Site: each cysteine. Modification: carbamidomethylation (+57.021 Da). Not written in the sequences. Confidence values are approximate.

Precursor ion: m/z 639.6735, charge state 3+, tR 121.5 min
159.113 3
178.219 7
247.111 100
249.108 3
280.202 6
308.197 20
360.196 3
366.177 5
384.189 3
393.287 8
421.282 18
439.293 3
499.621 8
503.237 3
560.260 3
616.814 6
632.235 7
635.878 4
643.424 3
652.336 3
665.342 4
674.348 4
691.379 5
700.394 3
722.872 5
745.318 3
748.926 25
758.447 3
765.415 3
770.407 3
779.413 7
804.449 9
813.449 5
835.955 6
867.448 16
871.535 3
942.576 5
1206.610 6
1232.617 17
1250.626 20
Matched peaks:
ion	m/z
y(2) +PM	247.111
y(3) +L	360.196
b(3) +DHL	366.177
b(4) +H	503.237
b(5) +G	560.260
b(8) +PPL	867.448
b(12)	1250.626
b(13)^2 +P	674.348
b(14)^2 +P	722.872
b(15)^2 +L	779.413
b(16)^2 +L	835.955
b(12)-18	1232.617
b(12)-18^2	616.814
b(13)-18^2	665.342
b(15)-18^2	770.407
int PPL	308.197
int PQGT	384.189
int PPLL	421.282
Peptide: DHLHGPPLPQGTPPLLPM (confidence 0.99)
PTMs: none; Calculated monoisotopic mass: 1915.9978 Da; Error: +0.4 ppm; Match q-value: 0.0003; Observed mass: 1915.999 Da; Specificity: one end was not made by the enzyme; Order not fixed by the main ion series: D1-L3, P6-L8, P9-T12, P17-M18

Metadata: Sampled organism(s): Macaca mulatta. The proteins were cleaved with trypsin. The fragmentation method was HCD, and the measurements were made on Orbitrap Fusion Lumos.